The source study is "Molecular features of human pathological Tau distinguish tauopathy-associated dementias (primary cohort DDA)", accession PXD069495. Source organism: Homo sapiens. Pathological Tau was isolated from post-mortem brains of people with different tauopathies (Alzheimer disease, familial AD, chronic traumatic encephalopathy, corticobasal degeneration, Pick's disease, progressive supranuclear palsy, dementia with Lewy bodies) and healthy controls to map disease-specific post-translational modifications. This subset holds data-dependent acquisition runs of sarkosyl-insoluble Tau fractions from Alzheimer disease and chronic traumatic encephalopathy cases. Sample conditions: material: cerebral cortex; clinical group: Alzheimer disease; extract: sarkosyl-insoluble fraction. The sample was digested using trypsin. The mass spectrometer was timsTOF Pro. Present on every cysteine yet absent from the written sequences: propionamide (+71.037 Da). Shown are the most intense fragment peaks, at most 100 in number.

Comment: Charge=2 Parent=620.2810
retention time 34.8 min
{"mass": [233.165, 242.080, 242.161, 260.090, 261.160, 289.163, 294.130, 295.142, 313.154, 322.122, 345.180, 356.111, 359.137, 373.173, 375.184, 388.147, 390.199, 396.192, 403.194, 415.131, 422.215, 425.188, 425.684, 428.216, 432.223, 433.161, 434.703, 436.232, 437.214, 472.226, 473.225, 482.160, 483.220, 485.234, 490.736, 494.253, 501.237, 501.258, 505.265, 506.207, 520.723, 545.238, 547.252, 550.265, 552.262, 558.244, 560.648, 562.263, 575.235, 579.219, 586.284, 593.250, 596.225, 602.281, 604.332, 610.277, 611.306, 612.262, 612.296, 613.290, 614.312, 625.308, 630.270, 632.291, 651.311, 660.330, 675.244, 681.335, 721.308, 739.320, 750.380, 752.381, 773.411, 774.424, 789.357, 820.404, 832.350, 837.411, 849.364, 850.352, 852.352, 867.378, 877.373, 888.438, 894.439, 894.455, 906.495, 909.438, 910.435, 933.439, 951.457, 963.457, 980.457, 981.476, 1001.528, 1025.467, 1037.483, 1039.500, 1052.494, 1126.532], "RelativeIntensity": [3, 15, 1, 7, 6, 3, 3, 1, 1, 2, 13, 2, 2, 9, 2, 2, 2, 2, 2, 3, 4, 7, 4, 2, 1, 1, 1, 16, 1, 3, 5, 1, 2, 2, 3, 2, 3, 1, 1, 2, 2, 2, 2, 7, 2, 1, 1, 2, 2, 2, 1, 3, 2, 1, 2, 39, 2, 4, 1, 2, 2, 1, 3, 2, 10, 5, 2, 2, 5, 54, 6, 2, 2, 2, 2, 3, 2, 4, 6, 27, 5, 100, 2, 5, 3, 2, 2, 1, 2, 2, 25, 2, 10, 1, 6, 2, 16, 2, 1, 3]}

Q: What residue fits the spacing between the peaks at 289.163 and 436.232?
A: The observed gap, 147.069, agrees with the residue mass of phenylalanine (F), 147.068.

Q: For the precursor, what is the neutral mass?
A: It is 1238.547 Da, since (m/z − 1.00728) × 2 gives that value.

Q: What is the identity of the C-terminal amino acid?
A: R, arginine.

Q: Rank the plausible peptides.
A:
  DSGIQECFNR, probability 99%

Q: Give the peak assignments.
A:
- b3-H2O, 242.080
- b3, 260.090
- y2, 289.163
- internal CF-CO, 294.130
- internal CF, 322.122
- a4, 345.180
- b4, 373.173
- y6-H2O++, 425.188
- y6-NH3++, 425.684
- internal GIQE, 428.216
- y3, 436.232
- b5-H2O, 483.220
- y7++, 490.736
- b5, 501.237
- internal IQEC, 545.238
- y4-NH3, 593.250
- a6, 602.281
- y4, 610.277
- b6-H2O, 612.262
- b6, 630.270
- y5-H2O, 721.308
- y5, 739.320
- y6-H2O, 849.364
- y6-NH3, 850.352
- y6, 867.378
- y7, 980.457
- y8, 1037.483

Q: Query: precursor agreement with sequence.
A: Computed m/z 620.2748, giving +10.0 ppm error.

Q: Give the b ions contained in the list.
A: b3, b4, b5 and b6.

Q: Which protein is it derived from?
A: Guanine nucleotide-binding protein G(o) subunit alpha (GNAO1, P09471), residues 134 to 143.